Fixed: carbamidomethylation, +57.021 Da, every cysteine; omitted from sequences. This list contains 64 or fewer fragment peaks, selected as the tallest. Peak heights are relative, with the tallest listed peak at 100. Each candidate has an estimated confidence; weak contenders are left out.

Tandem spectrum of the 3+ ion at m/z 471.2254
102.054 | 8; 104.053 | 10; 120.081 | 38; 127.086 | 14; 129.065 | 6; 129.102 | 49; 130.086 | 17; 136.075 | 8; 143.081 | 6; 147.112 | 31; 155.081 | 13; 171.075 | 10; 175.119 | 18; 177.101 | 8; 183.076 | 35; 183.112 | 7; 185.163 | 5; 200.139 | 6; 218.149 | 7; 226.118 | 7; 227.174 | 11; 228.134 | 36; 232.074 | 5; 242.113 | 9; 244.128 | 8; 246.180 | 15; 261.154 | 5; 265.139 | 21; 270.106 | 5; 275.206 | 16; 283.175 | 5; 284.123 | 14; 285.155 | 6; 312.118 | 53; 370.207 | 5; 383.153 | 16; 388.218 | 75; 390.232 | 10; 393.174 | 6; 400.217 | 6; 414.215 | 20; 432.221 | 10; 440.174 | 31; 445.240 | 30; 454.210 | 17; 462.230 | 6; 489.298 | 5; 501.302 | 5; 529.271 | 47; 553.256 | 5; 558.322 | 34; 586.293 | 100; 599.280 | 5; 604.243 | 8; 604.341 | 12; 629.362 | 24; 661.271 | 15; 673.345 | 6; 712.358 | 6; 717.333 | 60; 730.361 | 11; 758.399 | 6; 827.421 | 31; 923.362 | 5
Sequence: GRCTEGFN[Deamidated]VDKK
Match confidence: strong
Lower-ranked matches: none in contention
Calculated monoisotopic mass: 1410.6562 Da
Error: -1.3 ppm
Share of listed intensity explained: 19%
Backbone bonds with an ion: 7 of 11
Observed mass: 1410.654 Da
Order not fixed by the main ion series: G1-E5
Peak identities:
147.11	y1
275.21	y2
390.23	y3
489.30	y4
604.34	y5
604.24	b5
661.27	b6
923.36	b8
129.10	y1-H2O
130.09	y1-NH3
102.05	imm. E
120.08	imm. F

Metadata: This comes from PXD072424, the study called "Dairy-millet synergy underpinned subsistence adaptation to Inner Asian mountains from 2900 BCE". Organism: Homo sapiens. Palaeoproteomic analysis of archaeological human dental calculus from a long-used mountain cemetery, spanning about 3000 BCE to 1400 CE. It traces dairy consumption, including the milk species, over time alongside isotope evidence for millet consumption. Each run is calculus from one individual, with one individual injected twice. Conditions of this sample: material: dental calculus; extract: EDTA demineralization, FASP tryptic digest. Peptides were generated by digestion with trypsin. Note that the instrument was Q Exactive HF.